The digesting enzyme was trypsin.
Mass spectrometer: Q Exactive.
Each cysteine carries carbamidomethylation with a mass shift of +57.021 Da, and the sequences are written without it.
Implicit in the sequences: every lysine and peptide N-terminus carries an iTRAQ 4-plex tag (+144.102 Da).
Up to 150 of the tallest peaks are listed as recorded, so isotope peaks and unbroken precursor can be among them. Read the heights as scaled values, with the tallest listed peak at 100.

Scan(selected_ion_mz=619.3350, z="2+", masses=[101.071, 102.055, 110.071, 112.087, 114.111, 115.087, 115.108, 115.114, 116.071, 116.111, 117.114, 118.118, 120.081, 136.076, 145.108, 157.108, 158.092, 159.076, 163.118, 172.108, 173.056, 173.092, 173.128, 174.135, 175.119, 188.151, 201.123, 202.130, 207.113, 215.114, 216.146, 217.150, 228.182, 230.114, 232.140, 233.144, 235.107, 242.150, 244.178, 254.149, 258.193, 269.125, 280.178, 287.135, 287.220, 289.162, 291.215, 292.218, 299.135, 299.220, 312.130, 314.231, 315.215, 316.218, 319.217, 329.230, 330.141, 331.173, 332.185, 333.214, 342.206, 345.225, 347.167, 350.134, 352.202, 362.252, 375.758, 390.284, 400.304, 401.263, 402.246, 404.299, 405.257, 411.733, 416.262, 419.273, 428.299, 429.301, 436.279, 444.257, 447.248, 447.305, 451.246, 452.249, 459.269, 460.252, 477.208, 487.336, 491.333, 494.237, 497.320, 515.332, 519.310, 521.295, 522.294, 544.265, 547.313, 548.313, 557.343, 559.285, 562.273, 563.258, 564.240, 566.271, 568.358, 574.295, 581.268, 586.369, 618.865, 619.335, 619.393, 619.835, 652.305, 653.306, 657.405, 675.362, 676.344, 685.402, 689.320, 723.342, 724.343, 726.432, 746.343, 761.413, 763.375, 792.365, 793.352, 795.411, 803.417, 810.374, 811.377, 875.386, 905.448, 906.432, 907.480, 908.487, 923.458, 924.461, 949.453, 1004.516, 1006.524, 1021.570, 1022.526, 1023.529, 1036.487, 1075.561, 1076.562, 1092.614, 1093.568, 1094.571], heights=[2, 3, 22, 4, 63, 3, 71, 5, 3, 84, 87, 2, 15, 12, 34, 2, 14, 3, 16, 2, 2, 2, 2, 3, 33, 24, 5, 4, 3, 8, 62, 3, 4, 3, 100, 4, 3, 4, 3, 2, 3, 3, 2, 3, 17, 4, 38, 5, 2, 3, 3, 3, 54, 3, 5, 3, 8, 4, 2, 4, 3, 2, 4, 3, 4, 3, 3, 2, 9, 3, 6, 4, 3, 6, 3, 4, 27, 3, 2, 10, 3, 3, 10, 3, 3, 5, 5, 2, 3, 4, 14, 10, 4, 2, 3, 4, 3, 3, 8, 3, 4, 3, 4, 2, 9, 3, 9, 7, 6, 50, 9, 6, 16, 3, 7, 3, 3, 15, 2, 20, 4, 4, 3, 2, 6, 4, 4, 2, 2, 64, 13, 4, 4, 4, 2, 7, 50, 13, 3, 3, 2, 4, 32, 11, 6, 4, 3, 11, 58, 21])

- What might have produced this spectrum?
  #1 AVVTAATMSSR	98%

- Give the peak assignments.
  imm. R-NH3 112.087 | reporter ion 114.111 | reporter ion 115.108 | reporter ion 115.114 | reporter ion 116.111 | reporter ion 117.114 | reporter ion isotope 118.118 | tag ion 145.108 | y1-H2O 157.108 | y1-NH3 158.092 | y1 175.119 | a1 188.151 | b1 216.146 | b1 isotope 217.150 | a2 287.220 | b2 315.215 | b2 isotope 316.218 | y3-H2O 331.173 | a4 487.336 | b4-H2O 497.320 | b4 515.332 | y5-H2O 563.258 | y5-NH3 564.240 | b5-H2O 568.358 | y5 581.268 | b5 586.369 | parent++ 619.335 | parent++ isotope 619.835 | y6 652.305 | y6 isotope 653.306 | b6 657.405 | y7 723.342 | y7 isotope 724.343 | y9-H2O 905.448 | y9-NH3 906.432 | y9 923.458 | y9 isotope 924.461 | y10-H2O 1004.516 | y10 1022.526 | y10 isotope 1023.529

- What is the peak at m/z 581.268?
  The ion y5 gives the peak at m/z 581.268; it corresponds to the last 5 residues (TMSSR), charge 1+.

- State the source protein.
  Metabotropic glutamate receptor 7 (Grm7, Q68ED2), residues 865 to 875.

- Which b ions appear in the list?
  b1, b2, b4, b5 and b6.

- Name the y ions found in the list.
  y1, y5, y6, y7, y9 and y10.